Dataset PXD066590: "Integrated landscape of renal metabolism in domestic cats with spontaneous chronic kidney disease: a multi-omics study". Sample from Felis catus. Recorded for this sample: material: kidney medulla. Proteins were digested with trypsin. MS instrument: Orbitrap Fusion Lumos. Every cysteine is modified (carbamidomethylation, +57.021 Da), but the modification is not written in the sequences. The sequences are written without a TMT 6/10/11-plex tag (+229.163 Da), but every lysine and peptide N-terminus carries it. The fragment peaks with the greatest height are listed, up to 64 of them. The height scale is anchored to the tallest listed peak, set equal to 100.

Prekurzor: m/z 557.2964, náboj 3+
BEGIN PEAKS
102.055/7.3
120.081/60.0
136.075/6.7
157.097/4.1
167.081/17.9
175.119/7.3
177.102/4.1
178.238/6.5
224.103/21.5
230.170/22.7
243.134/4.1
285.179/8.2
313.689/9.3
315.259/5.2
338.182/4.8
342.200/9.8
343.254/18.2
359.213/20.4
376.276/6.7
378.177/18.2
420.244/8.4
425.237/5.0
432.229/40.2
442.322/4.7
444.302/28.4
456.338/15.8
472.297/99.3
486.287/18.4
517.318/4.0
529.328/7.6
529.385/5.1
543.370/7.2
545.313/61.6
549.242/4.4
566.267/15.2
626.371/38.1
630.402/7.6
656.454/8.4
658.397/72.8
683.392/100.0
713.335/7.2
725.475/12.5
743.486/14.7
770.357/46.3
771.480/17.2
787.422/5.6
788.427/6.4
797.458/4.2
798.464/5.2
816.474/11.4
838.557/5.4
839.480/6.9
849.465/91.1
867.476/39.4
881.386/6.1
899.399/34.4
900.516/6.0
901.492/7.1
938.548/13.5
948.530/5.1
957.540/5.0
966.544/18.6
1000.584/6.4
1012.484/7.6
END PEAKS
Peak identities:
658.397	b4
545.313	b3
120.081	imm F
770.357	y6
432.229	b2
899.399	y7
230.170	tag ion
771.480	b5
566.267	y4
743.486	a5
342.200	internal DLL
1012.484	y8
630.402	a4
102.055	imm E
175.119	y1
713.335	y5
136.075	imm Y
881.386	y7-18
900.516	b6
957.540	b7
338.182	y2
549.242	y4-17
517.318	a3
Best hit: SDLLLEGFNNYR (firm)
Molecular formula: C72[13C]4H117N18[15N]O23
Monoisotopic mass: 1668.8674 Da
Matched intensity: 39%
Protein: Myosin heavy chain 10 (MYH10, A0ABI7Z1Y0)
Taxon: Felis catus
Order taken from the database: S1-D2